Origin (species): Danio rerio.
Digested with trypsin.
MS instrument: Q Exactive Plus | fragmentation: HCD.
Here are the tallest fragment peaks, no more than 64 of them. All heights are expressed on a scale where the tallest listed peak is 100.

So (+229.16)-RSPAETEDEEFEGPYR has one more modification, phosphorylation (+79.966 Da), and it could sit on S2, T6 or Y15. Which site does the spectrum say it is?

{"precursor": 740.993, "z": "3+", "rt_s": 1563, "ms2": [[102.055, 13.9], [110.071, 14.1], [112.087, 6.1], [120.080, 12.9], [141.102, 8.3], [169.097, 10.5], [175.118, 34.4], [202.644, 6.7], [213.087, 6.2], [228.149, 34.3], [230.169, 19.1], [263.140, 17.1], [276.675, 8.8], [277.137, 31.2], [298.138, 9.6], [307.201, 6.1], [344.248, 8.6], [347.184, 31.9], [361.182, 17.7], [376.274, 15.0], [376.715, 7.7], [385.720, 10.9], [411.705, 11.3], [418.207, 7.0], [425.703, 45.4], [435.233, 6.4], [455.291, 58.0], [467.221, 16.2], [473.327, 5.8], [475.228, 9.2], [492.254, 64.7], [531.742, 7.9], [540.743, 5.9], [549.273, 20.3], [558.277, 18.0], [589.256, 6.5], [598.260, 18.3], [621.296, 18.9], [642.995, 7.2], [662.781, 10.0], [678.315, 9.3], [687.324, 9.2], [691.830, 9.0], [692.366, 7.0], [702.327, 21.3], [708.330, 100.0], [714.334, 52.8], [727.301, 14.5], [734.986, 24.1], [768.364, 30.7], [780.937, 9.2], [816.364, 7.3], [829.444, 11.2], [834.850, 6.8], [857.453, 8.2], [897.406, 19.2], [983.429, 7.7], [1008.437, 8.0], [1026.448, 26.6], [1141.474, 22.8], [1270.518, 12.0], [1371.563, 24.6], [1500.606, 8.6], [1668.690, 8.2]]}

site: S2 | peptide: (+229.16)-RS(+79.97)PAETEDEEFEGPYR. The assignment to S2 agrees with b2++ at 277.137, b5++ at 425.703 and y11+ at 1371.563, while the assignment to T6 does not. Placement on S2 fits b2++ at 277.137, b5++ at 425.703 and y6+ at 768.364; placement on Y15 does not.

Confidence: near certain
Peak labels: imm(E) at 102.055, imm(R-NH3) at 112.087, imm(F) at 120.080, int. PA-CO at 141.102, int. PA at 169.097, y1+ at 175.118, b2-H3PO4++ at 228.149, tag ion at 230.169, b3-H3PO4++ at 276.675, b2++ at 277.137, int. PAE at 298.138, b4++ at 361.182, b5-H3PO4++ at 376.715, y3-NH3+ at 418.207, b5++ at 425.703, y3+ at 435.233, b2-H3PO4+ at 455.291, b6-H2O++ at 467.221, y4-NH3+ at 475.228, y4+ at 492.254, b7-H2O++ at 531.742, b7++ at 540.743, b8-H3PO4++ at 549.273, b8-H2O++ at 589.256, b8++ at 598.260, y5+ at 621.296, b9++ at 662.781, b10-H3PO4++ at 678.315, parent-H3PO4+++ at 708.330, b10++ at 727.301, parent-H2O+++ at 734.986, y6+ at 768.364, b12-H3PO4++ at 816.364, y14++ at 834.850, y7+ at 897.406, y8-H2O+ at 1008.437, y8+ at 1026.448, y9+ at 1141.474, y10+ at 1270.518, y11+ at 1371.563, y12+ at 1500.606, y14+ at 1668.690